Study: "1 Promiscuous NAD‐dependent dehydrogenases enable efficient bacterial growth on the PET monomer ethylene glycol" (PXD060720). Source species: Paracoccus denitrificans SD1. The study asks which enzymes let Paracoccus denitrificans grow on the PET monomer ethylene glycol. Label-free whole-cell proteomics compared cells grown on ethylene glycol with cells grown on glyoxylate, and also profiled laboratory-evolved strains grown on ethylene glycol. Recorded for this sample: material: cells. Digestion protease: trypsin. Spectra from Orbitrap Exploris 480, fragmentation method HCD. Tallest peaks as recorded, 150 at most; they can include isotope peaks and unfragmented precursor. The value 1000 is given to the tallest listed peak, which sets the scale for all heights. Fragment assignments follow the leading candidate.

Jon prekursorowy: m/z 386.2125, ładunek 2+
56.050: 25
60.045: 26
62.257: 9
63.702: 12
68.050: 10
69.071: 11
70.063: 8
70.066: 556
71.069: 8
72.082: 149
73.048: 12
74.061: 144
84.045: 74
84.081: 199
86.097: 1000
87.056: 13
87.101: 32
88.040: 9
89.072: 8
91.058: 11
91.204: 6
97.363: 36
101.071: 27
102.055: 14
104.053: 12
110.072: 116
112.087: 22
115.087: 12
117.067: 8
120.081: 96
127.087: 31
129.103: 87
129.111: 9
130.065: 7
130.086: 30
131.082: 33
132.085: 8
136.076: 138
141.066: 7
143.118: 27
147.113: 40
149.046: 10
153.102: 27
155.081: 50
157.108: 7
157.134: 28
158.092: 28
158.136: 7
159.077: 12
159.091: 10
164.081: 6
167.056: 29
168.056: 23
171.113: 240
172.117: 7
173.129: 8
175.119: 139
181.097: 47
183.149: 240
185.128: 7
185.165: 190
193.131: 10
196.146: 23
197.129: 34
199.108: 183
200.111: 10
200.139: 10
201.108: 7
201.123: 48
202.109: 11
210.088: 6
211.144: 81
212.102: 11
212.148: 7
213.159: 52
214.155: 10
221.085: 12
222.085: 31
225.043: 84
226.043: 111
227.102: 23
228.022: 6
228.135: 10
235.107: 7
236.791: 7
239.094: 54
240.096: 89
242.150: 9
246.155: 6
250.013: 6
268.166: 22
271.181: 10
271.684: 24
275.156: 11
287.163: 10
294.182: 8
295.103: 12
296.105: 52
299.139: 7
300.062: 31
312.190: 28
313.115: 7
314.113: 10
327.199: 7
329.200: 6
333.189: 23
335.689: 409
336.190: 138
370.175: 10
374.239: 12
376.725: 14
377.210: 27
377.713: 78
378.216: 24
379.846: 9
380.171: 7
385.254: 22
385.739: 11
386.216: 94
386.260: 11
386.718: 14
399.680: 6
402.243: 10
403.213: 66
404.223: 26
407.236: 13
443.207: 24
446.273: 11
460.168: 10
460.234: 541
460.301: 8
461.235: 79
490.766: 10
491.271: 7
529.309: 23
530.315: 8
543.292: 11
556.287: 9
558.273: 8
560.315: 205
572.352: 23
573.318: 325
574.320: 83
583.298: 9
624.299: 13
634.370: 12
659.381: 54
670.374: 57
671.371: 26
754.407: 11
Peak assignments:
175.119: y1 +R
403.213: y3 +PM
460.234: y4 +G
573.318: y5 +I
287.163: y5^2
670.374: y6 +P
335.689: y6^2
199.108: b2 +TP
312.190: b3 +I
157.108: y1-18
158.092: y1-17
443.207: y4-17
556.287: y5-17
181.097: b2-18
294.182: b3-18
74.061: a1
171.113: a2
377.210: p-18^2
127.087: internal GP-28
155.081: internal GP
183.149: internal PI-28
211.144: internal PI
268.166: internal PIG
70.066: immonium P
86.097: immonium L/I
104.053: immonium M
112.087: immonium R-17
71.069: immonium P+i
87.101: immonium L/I+i
172.117: a2+i
200.111: b2+i
212.148: internal PI+i
336.190: y6^2+i
461.235: y4+i
574.320: y5+i
Proposed peptide: TPIGPMR (confidence 99%)
PTMs: none; Molecular formula: C33H58N10O9S; Monoisotopic mass: 770.4109 Da; Bond coverage: 5 of 6; Source protein: Surface antigen (D15) (Pden_2679, A1B5H2); Position in protein: 594-600; Measured neutral mass: 770.410 Da